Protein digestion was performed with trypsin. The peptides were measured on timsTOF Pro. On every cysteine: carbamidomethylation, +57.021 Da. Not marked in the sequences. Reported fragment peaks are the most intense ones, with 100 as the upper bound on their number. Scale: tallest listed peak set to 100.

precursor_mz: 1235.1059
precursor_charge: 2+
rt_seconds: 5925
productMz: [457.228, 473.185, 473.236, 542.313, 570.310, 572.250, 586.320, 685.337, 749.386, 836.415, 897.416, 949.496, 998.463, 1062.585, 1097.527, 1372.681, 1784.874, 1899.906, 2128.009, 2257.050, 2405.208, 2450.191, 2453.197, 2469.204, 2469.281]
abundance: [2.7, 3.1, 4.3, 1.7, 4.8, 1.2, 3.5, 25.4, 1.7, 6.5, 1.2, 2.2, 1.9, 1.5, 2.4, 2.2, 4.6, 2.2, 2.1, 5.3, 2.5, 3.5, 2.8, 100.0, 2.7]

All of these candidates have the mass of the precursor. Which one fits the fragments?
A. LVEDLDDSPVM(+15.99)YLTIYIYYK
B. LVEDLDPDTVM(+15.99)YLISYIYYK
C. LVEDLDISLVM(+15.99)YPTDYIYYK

Pick B, LVEDLDPDTVM(+15.99)YLISYIYYK.

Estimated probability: 0.99
Fragment matches: 2469.204 (precursor), 685.337 (b6), 836.415 (y6), 2257.050 (y18), 570.310 (b5), 1784.874 (y14), 473.236 (y3), 586.320 (y4), 473.185 (int. EDLD), 457.228 (b4), 1097.527 (b10), 1899.906 (y15), 949.496 (y7), 1372.681 (y10), 2128.009 (y17), 998.463 (b9), 749.386 (y5), 542.313 (a5), 1062.585 (y8), 897.416 (b8)